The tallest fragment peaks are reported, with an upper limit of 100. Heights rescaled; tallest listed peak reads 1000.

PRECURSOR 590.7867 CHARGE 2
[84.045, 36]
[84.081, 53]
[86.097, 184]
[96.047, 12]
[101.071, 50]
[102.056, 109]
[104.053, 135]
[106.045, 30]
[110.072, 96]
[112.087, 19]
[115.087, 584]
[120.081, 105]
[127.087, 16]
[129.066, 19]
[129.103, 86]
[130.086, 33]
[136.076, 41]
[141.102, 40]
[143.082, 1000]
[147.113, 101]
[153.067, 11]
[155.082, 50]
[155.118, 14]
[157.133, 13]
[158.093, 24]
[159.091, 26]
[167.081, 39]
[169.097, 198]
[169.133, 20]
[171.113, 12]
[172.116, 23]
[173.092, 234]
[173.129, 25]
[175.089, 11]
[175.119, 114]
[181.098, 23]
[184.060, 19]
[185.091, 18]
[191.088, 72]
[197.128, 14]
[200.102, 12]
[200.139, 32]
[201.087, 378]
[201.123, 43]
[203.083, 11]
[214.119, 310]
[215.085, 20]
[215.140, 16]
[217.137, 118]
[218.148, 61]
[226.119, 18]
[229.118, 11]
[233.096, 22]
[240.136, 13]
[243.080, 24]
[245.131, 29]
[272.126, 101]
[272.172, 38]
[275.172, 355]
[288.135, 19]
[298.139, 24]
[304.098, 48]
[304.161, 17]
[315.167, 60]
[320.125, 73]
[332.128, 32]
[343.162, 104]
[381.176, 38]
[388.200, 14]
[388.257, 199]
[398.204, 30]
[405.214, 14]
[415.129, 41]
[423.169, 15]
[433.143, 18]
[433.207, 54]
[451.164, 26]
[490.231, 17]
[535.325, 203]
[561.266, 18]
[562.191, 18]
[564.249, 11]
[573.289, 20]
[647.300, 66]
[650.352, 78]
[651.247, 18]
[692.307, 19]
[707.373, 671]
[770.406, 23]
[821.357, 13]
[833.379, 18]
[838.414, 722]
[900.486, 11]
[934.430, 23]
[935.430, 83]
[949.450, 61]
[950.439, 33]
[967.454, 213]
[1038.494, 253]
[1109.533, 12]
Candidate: AAAEMGDFLGAK [secure, 99%]
Monoisotopic mass: 1179.5594 Da
Precursor error: -0.5 ppm
Explained intensity: 78%
Bonds covered: 11 of 11
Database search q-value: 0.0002
Protein match: Pyruvate kinase (pyk2, A0ABY3Z8J8)
Protein's organism: Streptomyces rimosus
Peaks accounted for: 147.113 [y1], 218.148 [y2], 275.172 [y3], 388.257 [y4], 535.325 [y5], 650.352 [y6], 707.373 [y7], 838.414 [y8], 967.454 [y9], 1038.494 [y10], 1109.533 [y11], 143.082 [b2], 214.119 [b3], 343.162 [b4], 129.103 [y1-18], 130.086 [y1-17], 200.139 [y2-18], 201.123 [y2-17], 949.450 [y9-18], 950.439 [y9-17], 115.087 [a2], 315.167 [a4], 101.071 [int GA-28], 129.066 [int GA], 171.113 [int LG], 173.092 [int AE-28], 201.087 [int AE], 272.126 [int AAE], 304.098 [int MGD], 320.125 [int GDF], 332.128 [int AEM], 433.207 [int GDFL], 451.164 [int MGDF], 84.045 [imm(E-18)], 84.081 [imm(K-17)], 86.097 [imm(L/I)], 102.056 [imm(E)], 104.053 [imm(M)], 120.081 [imm(F)]

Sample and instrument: The specimen is from Streptomyces rimosus subsp. rimosus. Recorded for this sample: material: cells. Proteolysis: trypsin. Data acquired on Q Exactive HF. Where isotope peaks gave a fragment's charge, it was converted to its singly charged m/z.